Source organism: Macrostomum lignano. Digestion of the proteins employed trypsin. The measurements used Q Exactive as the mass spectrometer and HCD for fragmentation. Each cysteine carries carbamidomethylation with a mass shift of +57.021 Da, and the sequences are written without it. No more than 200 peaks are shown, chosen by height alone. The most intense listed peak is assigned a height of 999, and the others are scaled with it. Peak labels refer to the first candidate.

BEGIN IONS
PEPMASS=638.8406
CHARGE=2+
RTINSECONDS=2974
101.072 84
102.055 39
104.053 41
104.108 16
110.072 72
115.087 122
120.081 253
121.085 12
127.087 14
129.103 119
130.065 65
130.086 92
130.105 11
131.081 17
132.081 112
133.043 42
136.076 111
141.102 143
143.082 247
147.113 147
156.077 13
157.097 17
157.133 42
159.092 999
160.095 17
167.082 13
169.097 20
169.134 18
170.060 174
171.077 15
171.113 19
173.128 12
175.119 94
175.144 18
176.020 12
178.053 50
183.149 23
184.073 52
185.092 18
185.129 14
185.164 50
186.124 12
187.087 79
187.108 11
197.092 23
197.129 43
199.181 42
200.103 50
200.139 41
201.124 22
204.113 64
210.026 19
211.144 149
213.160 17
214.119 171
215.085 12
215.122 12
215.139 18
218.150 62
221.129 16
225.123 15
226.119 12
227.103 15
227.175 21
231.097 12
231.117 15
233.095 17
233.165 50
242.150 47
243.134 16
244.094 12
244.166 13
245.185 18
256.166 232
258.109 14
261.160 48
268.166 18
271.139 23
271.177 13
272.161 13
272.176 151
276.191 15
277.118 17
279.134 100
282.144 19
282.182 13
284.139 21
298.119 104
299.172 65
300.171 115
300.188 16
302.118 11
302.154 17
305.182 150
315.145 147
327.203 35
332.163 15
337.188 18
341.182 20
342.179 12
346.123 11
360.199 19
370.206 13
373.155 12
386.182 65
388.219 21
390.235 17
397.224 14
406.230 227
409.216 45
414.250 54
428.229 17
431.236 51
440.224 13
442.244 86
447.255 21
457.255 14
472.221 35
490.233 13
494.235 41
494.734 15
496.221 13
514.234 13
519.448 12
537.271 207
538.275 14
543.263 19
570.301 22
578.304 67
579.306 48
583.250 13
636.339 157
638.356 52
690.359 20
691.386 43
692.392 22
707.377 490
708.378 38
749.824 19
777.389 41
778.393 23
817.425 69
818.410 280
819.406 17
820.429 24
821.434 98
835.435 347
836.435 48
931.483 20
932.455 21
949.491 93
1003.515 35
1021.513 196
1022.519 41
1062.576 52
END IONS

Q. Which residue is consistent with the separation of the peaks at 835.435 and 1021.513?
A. The gap equals 186.078 and corresponds to tryptophan (W), which has a residue mass of 186.079.

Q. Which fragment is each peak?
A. 101.072 Imm-Q, 104.053 Imm-M, 115.087 a2+, 129.103 y1-H2O+, 130.086 y1-NH3+, 130.105 y1-H2O+ M+1, 143.082 b2+, 147.113 y1+, 157.133 int(AL-CO), 159.092 Imm-W, 160.095 Imm-W M+1, 171.113 int(AV), 185.129 int(AL), 200.103 int(QA), 200.139 y2-H2O+, 201.124 y2-NH3+, 215.085 int(MT-H2O), 218.150 y2+, 231.117 int(VM), 233.095 int(MT), 256.166 b3+, 272.176 int(LW-CO), 299.172 int(QAV), 300.171 int(LW), 302.154 int(AVM), 305.182 y3+, 315.145 int(WQ), 332.163 int(VMT), 386.182 int(WQA), 388.219 y4-H2O+, 406.230 y4+, 409.216 y8-H2O++, 414.250 a4+, 428.229 int(LWQ), 442.244 b4+, 537.271 y5+, 538.275 y5+ M+1, 570.301 b5+, 636.339 y6+, 707.377 y7+, 708.378 y7+ M+1, 817.425 y8-H2O+, 818.410 y8-NH3+, 819.406 y8-NH3+ M+1, 835.435 y8+, 836.435 y8+ M+1, 1021.513 y9+, 1022.519 y9+ M+1

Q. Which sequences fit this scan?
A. AALWQAVMTSAK [high, 99%]
Probable co-eluting peptide: VNLQELFAGQR/2 at m/z 637.85, with 175.119 y1+, 214.119 b2+, 327.203 b3+, 360.199 y3+, 431.236 y4+, 578.304 y5+, 691.386 y6+, 820.429 y7+